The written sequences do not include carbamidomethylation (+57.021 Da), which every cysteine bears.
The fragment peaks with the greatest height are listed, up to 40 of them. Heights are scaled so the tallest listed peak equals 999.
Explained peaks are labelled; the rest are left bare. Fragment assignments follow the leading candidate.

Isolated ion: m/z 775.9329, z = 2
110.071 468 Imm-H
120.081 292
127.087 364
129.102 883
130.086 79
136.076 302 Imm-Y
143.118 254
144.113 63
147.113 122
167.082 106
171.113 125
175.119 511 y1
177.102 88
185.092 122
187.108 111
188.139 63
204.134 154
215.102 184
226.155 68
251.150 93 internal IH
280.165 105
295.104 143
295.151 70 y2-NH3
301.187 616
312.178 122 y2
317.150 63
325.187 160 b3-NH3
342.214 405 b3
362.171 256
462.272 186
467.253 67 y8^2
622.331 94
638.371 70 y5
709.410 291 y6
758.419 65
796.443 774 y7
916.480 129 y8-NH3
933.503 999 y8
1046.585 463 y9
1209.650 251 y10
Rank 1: [Carbamyl]-GLKYIHSANVLHR 0.95
PTMs: carbamylation on the N-terminus
Chemical formula: C69H111N23O18
Theoretical neutral mass: 1549.8477 Da
Mass error: +2.3 ppm
Share of listed intensity explained: 53%
Measured neutral mass: 1549.851 Da

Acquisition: This one is from Homo sapiens. Digest: trypsin. Precursors were fragmented using HCD.